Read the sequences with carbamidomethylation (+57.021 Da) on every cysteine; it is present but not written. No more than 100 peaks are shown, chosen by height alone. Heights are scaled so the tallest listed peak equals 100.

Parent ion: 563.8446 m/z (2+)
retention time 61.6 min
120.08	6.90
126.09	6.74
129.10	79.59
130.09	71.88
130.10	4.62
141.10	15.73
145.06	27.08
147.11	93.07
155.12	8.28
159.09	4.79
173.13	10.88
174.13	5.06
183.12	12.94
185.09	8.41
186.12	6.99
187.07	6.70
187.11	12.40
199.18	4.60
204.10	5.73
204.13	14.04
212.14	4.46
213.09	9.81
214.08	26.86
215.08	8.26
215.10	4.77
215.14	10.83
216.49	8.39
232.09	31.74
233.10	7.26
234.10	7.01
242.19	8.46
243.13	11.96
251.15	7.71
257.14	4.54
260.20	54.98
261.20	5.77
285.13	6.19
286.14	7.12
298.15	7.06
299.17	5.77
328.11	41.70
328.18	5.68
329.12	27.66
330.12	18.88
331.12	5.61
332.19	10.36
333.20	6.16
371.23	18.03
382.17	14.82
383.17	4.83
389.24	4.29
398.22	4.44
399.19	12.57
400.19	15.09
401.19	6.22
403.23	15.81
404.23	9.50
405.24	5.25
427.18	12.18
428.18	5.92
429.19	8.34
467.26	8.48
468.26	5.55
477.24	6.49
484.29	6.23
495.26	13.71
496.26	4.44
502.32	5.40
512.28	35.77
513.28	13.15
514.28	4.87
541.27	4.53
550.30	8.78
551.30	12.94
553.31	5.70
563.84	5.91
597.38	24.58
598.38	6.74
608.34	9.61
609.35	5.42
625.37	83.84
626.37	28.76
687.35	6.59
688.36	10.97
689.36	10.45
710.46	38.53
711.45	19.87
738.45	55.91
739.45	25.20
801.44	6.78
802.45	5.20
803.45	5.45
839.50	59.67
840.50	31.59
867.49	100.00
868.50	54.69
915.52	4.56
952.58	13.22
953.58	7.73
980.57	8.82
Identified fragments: 147.11 -> y1 +K, 260.20 -> y2 +L, 389.24 -> y3 +E, 502.32 -> y4 +L, 183.12 -> b1 +[+26.0157]-R, 298.15 -> b2 +D, 512.28 -> b4 +TL, 625.37 -> b5 +L, 738.45 -> b6 +L, 867.49 -> b7 +E, 980.57 -> b8 +L, 129.10 -> y1-18, 130.09 -> y1-17, 242.19 -> y2-18, 371.23 -> y3-18, 382.17 -> b3-17, 495.26 -> b4-17, 608.34 -> b5-17, 484.29 -> a4, 710.46 -> a6, 839.50 -> a7, 952.58 -> a8, 563.84 -> p^2+, 215.14 -> int. TL, 243.13 -> int. LE, 130.10 -> y1-18 iso1, 261.20 -> y2 iso1, 383.17 -> b3-17 iso1, 496.26 -> b4-17 iso1, 513.28 -> b4 iso1, 514.28 -> b4 iso2, 626.37 -> b5 iso1, 711.45 -> a6 iso1, 739.45 -> b6 iso1, 840.50 -> a7 iso1, 868.50 -> b7 iso1, 953.58 -> a8 iso1
Match: [+26.0157]-RDTLLLELK [strong, 85%] / other [very weak, 15%]
Mods: an acetaldehyde adduct on the N-terminus
Calculated monoisotopic mass: 1125.6758 Da
Explained intensity: 62%
Measured neutral mass: 1125.675 Da

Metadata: The peptides come from proteins digested with trypsin. What were the spectra measured on? Q Exactive HF.